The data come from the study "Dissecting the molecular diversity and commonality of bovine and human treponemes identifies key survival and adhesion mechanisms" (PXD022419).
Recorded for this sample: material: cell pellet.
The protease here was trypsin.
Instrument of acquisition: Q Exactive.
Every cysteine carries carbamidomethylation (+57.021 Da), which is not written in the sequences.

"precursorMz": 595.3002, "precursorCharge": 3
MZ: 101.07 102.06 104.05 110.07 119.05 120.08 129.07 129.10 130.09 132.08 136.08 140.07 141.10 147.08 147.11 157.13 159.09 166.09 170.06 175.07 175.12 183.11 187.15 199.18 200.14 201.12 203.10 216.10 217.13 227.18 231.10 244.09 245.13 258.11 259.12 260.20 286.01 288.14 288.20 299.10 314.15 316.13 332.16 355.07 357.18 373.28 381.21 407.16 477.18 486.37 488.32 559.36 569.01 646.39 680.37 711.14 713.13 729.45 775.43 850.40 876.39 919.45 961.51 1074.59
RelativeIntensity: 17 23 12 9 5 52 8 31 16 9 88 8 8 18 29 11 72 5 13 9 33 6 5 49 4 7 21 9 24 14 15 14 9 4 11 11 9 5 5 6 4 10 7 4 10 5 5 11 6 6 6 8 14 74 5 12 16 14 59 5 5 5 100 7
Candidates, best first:
1. SSPFSEQEYDQLILK | 90%
Modifications: none | Explained intensity: 32% | Backbone bonds with an ion: 6 of 14 | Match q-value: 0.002 | Protein: YARHG domain-containing protein (HMPREF9195_00925, A0AA87TF54) | Position in protein: 54-68 | Order not shown by the fragments: P3-Y9, D10-Q11
Assignments: Y immonium = 136.08, F immonium = 120.08, y(1)-H2O = 129.10, y(1) = 147.11, E immonium = 102.06, a(2) = 147.08, Q immonium = 101.07, y(1)-NH3 = 130.09, y(6) = 729.45, y(2) = 260.20, internal YDQ = 407.16, internal DQL = 357.18, b(2) = 175.07, internal SPF = 332.16, y(4) = 486.37, y(3) = 373.28, y(3)++ = 187.15, internal SPF-H2O = 314.15
Apparently also in the isolation window: ILWESASLLR, charge 2, m/z 594.35; its peaks: y(1) = 175.12, b(2) = 227.18, y(2) = 288.20, y(4) = 488.32, y(5) = 559.36, y(6) = 646.39, y(7) = 775.43, y(8) = 961.51